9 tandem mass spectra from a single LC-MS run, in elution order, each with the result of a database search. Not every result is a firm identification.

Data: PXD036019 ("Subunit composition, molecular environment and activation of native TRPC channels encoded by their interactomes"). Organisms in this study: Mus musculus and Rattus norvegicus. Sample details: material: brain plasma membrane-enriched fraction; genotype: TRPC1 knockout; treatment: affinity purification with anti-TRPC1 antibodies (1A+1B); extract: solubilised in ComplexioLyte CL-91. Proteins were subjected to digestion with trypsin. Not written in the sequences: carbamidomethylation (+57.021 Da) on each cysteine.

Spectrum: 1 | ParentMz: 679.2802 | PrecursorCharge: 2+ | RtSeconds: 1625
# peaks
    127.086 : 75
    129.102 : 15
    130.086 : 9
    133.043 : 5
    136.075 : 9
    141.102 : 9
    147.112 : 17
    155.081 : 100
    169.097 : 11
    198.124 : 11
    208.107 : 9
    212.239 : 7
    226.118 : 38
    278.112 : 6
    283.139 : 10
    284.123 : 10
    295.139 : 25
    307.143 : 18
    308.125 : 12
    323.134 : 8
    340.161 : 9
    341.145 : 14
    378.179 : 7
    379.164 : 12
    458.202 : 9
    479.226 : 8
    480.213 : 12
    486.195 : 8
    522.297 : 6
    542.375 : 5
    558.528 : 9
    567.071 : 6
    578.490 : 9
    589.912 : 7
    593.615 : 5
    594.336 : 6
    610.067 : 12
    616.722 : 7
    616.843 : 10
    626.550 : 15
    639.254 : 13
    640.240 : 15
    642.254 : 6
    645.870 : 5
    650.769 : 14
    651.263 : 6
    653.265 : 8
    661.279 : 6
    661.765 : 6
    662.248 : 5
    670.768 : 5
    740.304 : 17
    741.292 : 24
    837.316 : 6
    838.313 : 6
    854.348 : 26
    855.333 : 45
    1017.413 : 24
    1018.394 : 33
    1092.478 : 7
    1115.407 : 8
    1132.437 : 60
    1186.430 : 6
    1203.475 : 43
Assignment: GPANYN[+0.9840]TCTACK (medium, 75%); else GPAN[+0.9840]YNTCTACK (very low, 10%)
Localization is not certain.
Annotated peaks, taking the likeliest candidate:
- a2, 127.086
- y1-H2O, 129.102
- y1-NH3, 130.086
- immonium C(cam), 133.043
- immonium Y, 136.075
- int. PA-CO, 141.102
- y1, 147.112
- b2, 155.081
- int. PA, 169.097
- a3, 198.124
- b3-H2O, 208.107
- b3, 226.118
- int. NY, 278.112
- int. PAN, 283.139
- y2, 307.143
- b4-NH3, 323.134
- b4, 340.161
- y3, 378.179
- y4, 479.226
- b5-NH3, 486.195
- y5, 639.254
- y11-NH3++, 642.254
- y11++, 650.769
- y11++ iso1, 651.263
- p-NH3++, 670.768
- y6, 740.304
- y7-H2O, 837.316
- y7-H2O iso1, 838.313
- y7, 855.333
- y8, 1018.394
- y9-NH3, 1115.407
- y9, 1132.437
- y10, 1203.475

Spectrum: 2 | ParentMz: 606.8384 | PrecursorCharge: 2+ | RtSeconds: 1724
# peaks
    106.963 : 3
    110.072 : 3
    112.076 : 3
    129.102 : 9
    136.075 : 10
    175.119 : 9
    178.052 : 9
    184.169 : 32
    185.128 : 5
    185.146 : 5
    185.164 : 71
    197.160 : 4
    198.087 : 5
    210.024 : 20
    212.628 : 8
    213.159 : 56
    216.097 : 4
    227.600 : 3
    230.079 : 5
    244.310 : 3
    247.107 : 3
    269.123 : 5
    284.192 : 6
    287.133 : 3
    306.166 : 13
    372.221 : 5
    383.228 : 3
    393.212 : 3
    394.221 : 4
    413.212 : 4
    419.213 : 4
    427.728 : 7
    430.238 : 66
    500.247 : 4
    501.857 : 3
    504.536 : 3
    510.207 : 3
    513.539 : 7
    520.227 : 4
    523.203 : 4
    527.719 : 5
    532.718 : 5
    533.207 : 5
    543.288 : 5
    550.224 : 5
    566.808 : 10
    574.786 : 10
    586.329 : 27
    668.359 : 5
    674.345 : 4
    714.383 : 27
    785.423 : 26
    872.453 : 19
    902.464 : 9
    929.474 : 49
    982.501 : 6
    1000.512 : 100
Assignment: VLAGSAQK[+27.9949]PASR (fairly high, 90%)
Mods: formylation on K8; Backbone bonds with an ion: 8 of 11; Organism: Mus musculus
Annotated peaks:
- y1, 175.119
- int. LA, 185.128
- a2, 185.164
- int. AGS-H2O, 198.087
- b2, 213.159
- int. AGS, 216.097
- int. SAQ-H2O, 269.123
- b3, 284.192
- int. SAQ, 287.133
- y7++, 393.212
- y4-NH3, 413.212
- y8-H2O++, 427.728
- y4, 430.238
- y5, 586.329
- y6, 714.383
- y7, 785.423
- y8, 872.453
- y9, 929.474
- y10-H2O, 982.501
- y10, 1000.512

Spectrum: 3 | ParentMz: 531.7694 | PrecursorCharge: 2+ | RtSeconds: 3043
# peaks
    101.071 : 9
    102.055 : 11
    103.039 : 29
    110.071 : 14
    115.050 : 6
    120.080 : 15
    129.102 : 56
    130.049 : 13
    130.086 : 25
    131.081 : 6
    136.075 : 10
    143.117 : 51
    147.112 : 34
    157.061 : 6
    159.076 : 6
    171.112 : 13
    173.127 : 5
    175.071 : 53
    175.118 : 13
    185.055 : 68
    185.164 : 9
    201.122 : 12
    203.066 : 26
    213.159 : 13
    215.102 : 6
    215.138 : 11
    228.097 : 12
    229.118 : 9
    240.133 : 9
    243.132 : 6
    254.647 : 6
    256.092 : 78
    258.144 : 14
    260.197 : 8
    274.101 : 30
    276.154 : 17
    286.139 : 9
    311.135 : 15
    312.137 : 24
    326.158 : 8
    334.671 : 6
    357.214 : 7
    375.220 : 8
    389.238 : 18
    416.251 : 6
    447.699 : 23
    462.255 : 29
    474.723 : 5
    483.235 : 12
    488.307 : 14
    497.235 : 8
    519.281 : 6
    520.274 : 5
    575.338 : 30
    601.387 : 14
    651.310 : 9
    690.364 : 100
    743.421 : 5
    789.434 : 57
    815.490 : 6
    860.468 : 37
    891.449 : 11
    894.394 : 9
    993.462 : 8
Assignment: DSAVDLSS[+27.9949]LK (fairly high, 85%); else DSAVDLS[+27.9949]SLK (very low, 5%)
Localization is not certain.
Mods: formylation on S8; Backbone bonds with an ion: 8 of 9
Annotated peaks, taking the likeliest candidate:
- y1-H2O, 129.102
- y1-NH3, 130.086
- int. SA-CO, 131.081
- int. AV-CO, 143.117
- y1, 147.112
- int. SA, 159.076
- int. AV, 171.112
- int. LS-CO, 173.127
- a2, 175.071
- b2-H2O, 185.055
- int. LS, 201.122
- b2, 203.066
- int. VD, 215.102
- int. DL, 229.118
- int. SAV-H2O, 240.133
- b3-H2O, 256.092
- int. SAV, 258.144
- y2, 260.197
- b3, 274.101
- int. AVD, 286.139
- y3-H2O, 357.214
- y3, 375.220
- y4, 462.255
- y5, 575.338
- y6, 690.364
- y7, 789.434
- y8, 860.468

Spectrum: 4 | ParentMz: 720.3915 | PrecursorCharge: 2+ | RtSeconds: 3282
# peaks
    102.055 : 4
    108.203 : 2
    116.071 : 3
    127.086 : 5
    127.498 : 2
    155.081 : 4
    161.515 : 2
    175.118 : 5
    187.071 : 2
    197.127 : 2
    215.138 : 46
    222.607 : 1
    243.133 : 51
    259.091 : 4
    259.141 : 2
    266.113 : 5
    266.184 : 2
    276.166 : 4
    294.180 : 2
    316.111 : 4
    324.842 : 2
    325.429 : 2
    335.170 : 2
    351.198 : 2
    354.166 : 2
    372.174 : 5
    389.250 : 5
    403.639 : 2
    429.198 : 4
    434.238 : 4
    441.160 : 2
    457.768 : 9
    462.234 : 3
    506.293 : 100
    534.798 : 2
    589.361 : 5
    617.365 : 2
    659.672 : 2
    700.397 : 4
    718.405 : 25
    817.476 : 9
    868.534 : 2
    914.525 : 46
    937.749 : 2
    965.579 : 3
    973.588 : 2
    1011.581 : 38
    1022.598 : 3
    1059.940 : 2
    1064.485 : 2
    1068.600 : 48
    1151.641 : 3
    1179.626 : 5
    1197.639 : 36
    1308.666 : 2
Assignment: LEEGPPVT[+27.9949]TVLTR (low, 50%); else LEEGPPVTT[+27.9949]VLTR (very low, 35%)
Localization is not certain.
Annotated peaks, taking the likeliest candidate:
- immonium E, 102.055
- int. GP-CO, 127.086
- int. GP, 155.081
- y1, 175.118
- int. EG, 187.071
- int. PV, 197.127
- a2, 215.138
- b2, 243.133
- int. EE, 259.091
- y2-NH3, 259.141
- y2, 276.166
- int. PPV, 294.180
- int. EEG, 316.111
- y6-NH3++, 351.198
- b3-H2O, 354.166
- b3, 372.174
- y3, 389.250
- b4, 429.198
- y8++, 457.768
- y9++, 506.293
- y10++, 534.798
- y5, 589.361
- y6-H2O, 700.397
- y6, 718.405
- y7, 817.476
- y8, 914.525
- y9, 1011.581
- y10, 1068.600
- y11-H2O, 1179.626
- y11, 1197.639
- y12-H2O, 1308.666

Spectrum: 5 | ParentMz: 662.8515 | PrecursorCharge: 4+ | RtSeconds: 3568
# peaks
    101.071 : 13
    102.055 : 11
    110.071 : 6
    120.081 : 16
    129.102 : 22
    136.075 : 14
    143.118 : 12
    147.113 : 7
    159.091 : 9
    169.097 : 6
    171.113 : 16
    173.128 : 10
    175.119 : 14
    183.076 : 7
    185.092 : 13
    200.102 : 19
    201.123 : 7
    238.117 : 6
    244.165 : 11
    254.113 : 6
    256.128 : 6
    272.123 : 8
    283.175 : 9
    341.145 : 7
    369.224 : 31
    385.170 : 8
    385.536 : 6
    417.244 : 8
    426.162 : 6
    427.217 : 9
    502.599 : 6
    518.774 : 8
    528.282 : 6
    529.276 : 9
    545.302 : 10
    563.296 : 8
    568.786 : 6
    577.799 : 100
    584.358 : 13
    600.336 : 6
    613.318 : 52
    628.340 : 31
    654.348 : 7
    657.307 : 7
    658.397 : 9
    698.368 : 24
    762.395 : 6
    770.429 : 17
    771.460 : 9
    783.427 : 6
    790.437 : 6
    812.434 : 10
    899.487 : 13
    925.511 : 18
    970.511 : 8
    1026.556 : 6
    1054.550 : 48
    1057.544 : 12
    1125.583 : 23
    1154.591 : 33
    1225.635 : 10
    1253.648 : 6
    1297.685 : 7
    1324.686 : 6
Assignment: [+27.9949]-VGSSLRPSLEAQAVAPSAEWSKPPR (medium, 80%)
Annotated peaks:
- immonium Q, 101.071
- immonium E, 102.055
- int. AV-CO, 143.118
- immonium W, 159.091
- int. AP, 169.097
- int. AV, 171.113
- int. SL-CO, 173.128
- y1, 175.119
- b2, 185.092
- int. AQ, 200.102
- int. SL, 201.123
- int. APS-H2O, 238.117
- b3-H2O, 254.113
- int. APS, 256.128
- b3, 272.123
- b4-H2O, 341.145
- y3, 369.224
- int. PSAE, 385.170
- y10+++, 385.536
- int. PSLE, 427.217
- b10-H2O++, 518.774
- y9++, 529.276
- b11++, 563.296
- y10-H2O++, 568.786
- y10++, 577.799
- y5, 584.358
- y11++, 613.318
- b6, 628.340
- y13++, 698.368
- y14++, 762.395
- y6, 770.429
- b8, 812.434
- b9, 925.511
- y8, 970.511
- a10, 1026.556
- b10, 1054.550
- y9, 1057.544
- b11, 1125.583
- y10, 1154.591
- y11, 1225.635
- b12, 1253.648
- b13, 1324.686

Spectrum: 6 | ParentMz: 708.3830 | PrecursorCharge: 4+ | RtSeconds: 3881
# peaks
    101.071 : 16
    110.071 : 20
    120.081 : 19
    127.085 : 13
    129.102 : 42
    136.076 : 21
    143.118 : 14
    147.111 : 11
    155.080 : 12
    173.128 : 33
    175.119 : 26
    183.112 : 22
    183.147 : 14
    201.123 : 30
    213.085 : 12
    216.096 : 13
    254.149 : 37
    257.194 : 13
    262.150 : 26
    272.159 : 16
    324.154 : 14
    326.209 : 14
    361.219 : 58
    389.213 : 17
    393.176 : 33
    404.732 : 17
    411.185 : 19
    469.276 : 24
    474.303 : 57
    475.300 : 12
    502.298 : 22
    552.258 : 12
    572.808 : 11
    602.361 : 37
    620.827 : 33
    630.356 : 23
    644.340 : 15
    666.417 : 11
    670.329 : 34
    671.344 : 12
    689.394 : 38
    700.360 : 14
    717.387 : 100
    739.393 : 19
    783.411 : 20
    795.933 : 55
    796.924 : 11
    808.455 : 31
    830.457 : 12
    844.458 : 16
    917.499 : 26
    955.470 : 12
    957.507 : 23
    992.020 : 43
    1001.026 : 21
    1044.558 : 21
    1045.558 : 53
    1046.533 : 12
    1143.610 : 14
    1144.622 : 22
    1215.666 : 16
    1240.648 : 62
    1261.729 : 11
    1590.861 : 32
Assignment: KKPDPLEIGYQAHLPPESLS[+27.9949]QLVSR (fairly high, 85%)
Mods: formylation on S20; Backbone bonds with an ion: 14 of 24
Annotated peaks:
- immonium Q, 101.071
- immonium H, 110.071
- b2++, 129.102
- immonium Y, 136.076
- int. SL-CO, 173.128
- y1, 175.119
- int. SL-H2O, 183.112
- int. SL, 201.123
- int. PD, 213.085
- b2, 257.194
- y2, 262.150
- int. PPE, 324.154
- y3, 361.219
- b7++, 404.732
- int. PPES, 411.185
- b4, 469.276
- y4, 474.303
- y4 iso1, 475.300
- int. PDPLE, 552.258
- y5, 602.361
- y11++, 620.827
- y23++++, 644.340
- y6-NH3, 700.360
- y6, 717.387
- b13++, 739.393
- b14++, 795.933
- b7, 808.455
- b15++, 844.458
- y8, 917.499
- b17++, 957.507
- b18-H2O++, 992.020
- b18++, 1001.026
- y11, 1240.648
- b14, 1590.861

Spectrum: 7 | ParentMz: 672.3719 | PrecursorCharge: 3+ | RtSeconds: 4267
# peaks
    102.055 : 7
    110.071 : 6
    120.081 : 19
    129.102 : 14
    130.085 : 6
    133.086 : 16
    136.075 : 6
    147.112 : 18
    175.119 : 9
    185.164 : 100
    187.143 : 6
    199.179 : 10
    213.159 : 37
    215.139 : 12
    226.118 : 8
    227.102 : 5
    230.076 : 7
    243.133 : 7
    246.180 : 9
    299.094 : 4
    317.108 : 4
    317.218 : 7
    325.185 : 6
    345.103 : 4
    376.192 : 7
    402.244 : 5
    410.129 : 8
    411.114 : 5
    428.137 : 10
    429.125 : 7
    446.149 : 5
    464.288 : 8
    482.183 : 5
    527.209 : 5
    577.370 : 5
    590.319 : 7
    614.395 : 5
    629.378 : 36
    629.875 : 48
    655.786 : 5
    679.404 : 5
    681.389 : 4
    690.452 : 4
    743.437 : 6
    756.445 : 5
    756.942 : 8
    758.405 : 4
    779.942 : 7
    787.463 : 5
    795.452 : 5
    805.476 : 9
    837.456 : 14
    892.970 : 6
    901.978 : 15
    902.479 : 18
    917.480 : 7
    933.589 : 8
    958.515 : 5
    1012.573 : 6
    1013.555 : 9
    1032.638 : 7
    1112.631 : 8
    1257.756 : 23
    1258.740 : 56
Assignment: VLEDNSVPQ[+0.9840]VKDIIFAVK (medium, 70%); else VLEDN[+0.9840]SVPQVKDIIFAVK (very low, 25%)
Localization is not certain.
Organism: Mus musculus
Annotated peaks, taking the likeliest candidate:
- immonium E, 102.055
- immonium F, 120.081
- y1-H2O, 129.102
- y1-NH3, 130.085
- y1, 147.112
- a2, 185.164
- b2, 213.159
- int. LE-CO, 215.139
- int. PQ[+0.9840], 227.102
- int. DN, 230.076
- int. LE, 243.133
- y2, 246.180
- int. DNS-H2O, 299.094
- int. DNS, 317.108
- y3, 317.218
- int. EDNS, 446.149
- y4, 464.288
- y5, 577.370
- y11++, 629.875
- y12++, 679.404
- y6, 690.452
- y14++, 779.942
- y7-H2O, 787.463
- y7, 805.476
- y15++, 837.456
- y16-H2O++, 892.970
- y16++, 901.978
- y16++ iso1, 902.479
- y17++, 958.515
- y9, 1032.638
- y11, 1258.740

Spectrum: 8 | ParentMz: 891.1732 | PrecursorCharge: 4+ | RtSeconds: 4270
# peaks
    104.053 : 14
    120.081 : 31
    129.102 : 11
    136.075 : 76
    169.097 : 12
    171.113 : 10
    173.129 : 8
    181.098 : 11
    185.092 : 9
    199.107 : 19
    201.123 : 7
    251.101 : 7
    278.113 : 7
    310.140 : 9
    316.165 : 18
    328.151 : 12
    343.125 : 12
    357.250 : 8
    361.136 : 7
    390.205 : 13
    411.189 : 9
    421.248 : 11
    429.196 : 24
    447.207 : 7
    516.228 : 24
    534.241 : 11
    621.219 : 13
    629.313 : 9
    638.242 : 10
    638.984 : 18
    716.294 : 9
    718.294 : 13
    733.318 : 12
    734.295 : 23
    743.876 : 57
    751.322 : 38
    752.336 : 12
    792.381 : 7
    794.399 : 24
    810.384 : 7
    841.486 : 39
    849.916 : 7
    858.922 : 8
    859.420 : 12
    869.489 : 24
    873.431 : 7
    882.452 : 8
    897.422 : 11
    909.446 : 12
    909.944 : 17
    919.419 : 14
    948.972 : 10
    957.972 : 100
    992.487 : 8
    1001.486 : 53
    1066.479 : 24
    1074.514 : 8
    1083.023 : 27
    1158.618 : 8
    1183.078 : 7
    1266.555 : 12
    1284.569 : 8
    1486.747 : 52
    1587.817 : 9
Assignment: SGSEYNLPAFMSLYSPTETPSGSS[+27.9949]TTPSSGRPLK (very low, 30%); else SGSEYNLPAFMSLYSPTETPSGSST[+27.9949]TPSSGRPLK (very low, 25%); else SGSEYNLPAFMSLYSPTETPSGSSTT[+27.9949]PSSGRPLK (very low, 25%)
Localization is not certain.
Annotated peaks, taking the likeliest candidate:
- immonium M, 104.053
- immonium F, 120.081
- y1-H2O, 129.102
- immonium Y, 136.075
- int. PA, 169.097
- int. PT-CO, 171.113
- int. SL-CO, 173.129
- int. PT-H2O, 181.098
- int. SP, 185.092
- int. PT, 199.107
- int. SL, 201.123
- int. YS, 251.101
- int. YN, 278.113
- int. PTE-H2O, 310.140
- int. PAF, 316.165
- int. PTE, 328.151
- b4-H2O, 343.125
- y3, 357.250
- b4, 361.136
- y8++, 421.248
- int. PTET, 429.196
- int. PAFM, 447.207
- int. PAFMS, 534.241
- b6-NH3, 621.219
- b6, 638.242
- y19+++, 638.984
- b7-H2O, 733.318
- b7-NH3, 734.295
- y15++, 743.876
- b7, 751.322
- b7 iso1, 752.336
- y16++, 794.399
- y8, 841.486
- y17-H2O++, 849.916
- y17++, 858.922
- y17++ iso1, 859.420
- y18++, 909.446
- y18++ iso1, 909.944
- b9, 919.419
- y19-H2O++, 948.972
- y19++, 957.972
- y20-H2O++, 992.487
- y20++, 1001.486
- b10, 1066.479
- y21-NH3++, 1074.514
- y21++, 1083.023
- y11, 1158.618
- y23++, 1183.078
- b12-H2O, 1266.555
- b12, 1284.569
- y15, 1486.747
- y16, 1587.817

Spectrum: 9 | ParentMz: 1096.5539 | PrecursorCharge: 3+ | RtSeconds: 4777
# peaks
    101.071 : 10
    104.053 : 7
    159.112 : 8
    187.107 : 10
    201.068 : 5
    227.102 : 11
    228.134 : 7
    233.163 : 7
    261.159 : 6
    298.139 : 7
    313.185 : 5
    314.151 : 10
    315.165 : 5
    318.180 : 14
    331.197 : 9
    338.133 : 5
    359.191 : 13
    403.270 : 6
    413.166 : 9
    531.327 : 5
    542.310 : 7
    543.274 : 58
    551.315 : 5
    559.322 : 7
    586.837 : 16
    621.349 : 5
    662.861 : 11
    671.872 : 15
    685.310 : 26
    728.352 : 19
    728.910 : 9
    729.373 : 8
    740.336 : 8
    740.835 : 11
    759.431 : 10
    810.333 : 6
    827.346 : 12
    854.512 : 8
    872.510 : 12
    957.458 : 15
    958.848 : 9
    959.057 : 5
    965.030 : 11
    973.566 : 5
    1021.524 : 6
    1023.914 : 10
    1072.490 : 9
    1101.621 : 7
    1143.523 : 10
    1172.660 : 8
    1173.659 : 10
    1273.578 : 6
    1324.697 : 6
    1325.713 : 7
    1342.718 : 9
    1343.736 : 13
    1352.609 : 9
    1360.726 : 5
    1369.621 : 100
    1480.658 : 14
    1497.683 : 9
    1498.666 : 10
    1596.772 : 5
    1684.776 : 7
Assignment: LFGLGASLLTQASTLMSVQPEADTQGQPS[+27.9949]PSK (low, 45%); else LFGLGASLLTQASTLMSVQPEADTQGQPSPS[+27.9949]K (low, 40%)
Localization is not certain.
Annotated peaks, taking the likeliest candidate:
- immonium Q, 101.071
- immonium M, 104.053
- int. SV-CO, 159.112
- int. SV, 187.107
- int. PE, 227.102
- int. VQ, 228.134
- a2, 233.163
- b2, 261.159
- int. PEA, 298.139
- y3-H2O, 313.185
- int. SVQ, 315.165
- b3, 318.180
- y3, 331.197
- int. PEAD, 413.166
- a6, 531.327
- y5, 543.274
- b6, 559.322
- y13++, 685.310
- y7, 728.352
- y14-H2O++, 740.336
- y14-NH3++, 740.835
- b8, 759.431
- b9-H2O, 854.512
- b9, 872.510
- y9, 957.458
- b10, 973.566
- y10, 1072.490
- b11, 1101.621
- y11, 1143.523
- b12, 1172.660
- b12 iso1, 1173.659
- b14-H2O, 1342.718
- b14-NH3, 1343.736
- y13-NH3, 1352.609
- b14, 1360.726
- y13, 1369.621
- y14-NH3, 1480.658
- y14, 1497.683
- y14 iso1, 1498.666